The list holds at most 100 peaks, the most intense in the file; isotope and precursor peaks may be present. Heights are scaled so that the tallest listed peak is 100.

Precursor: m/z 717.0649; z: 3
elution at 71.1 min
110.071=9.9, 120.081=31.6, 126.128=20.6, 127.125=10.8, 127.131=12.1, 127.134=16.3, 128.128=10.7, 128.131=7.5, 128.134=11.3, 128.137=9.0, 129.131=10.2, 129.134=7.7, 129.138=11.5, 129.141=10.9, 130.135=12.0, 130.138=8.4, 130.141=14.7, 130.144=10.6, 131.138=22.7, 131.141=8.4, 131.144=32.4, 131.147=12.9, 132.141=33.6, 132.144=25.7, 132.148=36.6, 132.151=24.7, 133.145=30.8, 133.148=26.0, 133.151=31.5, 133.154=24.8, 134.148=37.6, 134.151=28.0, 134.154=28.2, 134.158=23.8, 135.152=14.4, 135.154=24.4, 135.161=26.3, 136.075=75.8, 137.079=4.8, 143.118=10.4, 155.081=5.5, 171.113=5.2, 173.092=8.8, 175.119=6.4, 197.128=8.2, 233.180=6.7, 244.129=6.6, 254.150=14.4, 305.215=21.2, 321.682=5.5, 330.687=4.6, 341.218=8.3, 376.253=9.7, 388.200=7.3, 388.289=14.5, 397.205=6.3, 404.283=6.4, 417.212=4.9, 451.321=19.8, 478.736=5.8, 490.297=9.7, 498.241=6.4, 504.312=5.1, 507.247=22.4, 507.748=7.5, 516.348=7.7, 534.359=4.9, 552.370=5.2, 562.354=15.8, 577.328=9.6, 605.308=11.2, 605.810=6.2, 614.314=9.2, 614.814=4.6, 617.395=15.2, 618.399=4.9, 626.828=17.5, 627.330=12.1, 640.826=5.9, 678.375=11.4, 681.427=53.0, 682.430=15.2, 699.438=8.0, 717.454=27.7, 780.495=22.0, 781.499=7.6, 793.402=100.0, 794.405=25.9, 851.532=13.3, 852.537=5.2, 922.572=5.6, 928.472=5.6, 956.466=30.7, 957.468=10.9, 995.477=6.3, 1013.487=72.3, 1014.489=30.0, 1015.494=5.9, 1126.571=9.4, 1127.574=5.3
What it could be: no peptide assigned
Observed mass: 2148.173 Da

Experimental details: The sample was prepared from Homo sapiens. Digestion: trypsin. Which fragmentation method? HCD.